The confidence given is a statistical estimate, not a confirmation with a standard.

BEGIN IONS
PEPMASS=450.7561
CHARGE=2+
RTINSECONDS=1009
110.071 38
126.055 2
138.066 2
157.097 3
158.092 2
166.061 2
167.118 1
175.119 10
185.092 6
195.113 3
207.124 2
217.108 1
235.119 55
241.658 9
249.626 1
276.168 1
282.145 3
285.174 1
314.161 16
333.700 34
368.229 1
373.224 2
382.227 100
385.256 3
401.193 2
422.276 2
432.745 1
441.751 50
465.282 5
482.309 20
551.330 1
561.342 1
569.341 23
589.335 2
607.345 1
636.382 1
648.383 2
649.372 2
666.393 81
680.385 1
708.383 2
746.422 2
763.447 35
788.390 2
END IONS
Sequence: HPPSPPLR, 99%
Elemental formula: C41H65N13O10; Precursor error: -0.1 ppm; Matched intensity: 97%; Bond coverage: 6 of 7; Order not fixed by the main ion series: P6-L7
What each peak is: 175.119 [y1], 385.256 [y3], 482.309 [y4], 241.658 [y4^2], 569.341 [y5], 285.174 [y5^2], 666.393 [y6], 333.700 [y6^2], 763.447 [y7], 382.227 [y7^2], 235.119 [b2], 158.092 [y1-NH3], 368.229 [y3-NH3], 465.282 [y4-NH3], 551.330 [y5-H2O], 276.168 [y5-H2O^2], 648.383 [y6-H2O], 649.372 [y6-NH3], 746.422 [y7-NH3], 373.224 [y7-H2O^2], 217.108 [b2-H2O], 314.161 [b3-H2O], 401.193 [b4-H2O], 249.626 [b5-H2O^2], 708.383 [b7-H2O], 207.124 [a2], 441.751 [precursor-H2O^2], 157.097 [internal PS-CO], 167.118 [internal PP-CO], 185.092 [internal PS], 195.113 [internal PP], 282.145 [internal PPS], 589.335 [internal PPSPPL], 110.071 [H immonium]

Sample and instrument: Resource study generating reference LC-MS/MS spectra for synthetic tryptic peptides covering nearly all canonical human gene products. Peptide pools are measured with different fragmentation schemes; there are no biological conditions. Experimental condition: run type: standard. Fragmentation: HCD. Source: synthetic peptides.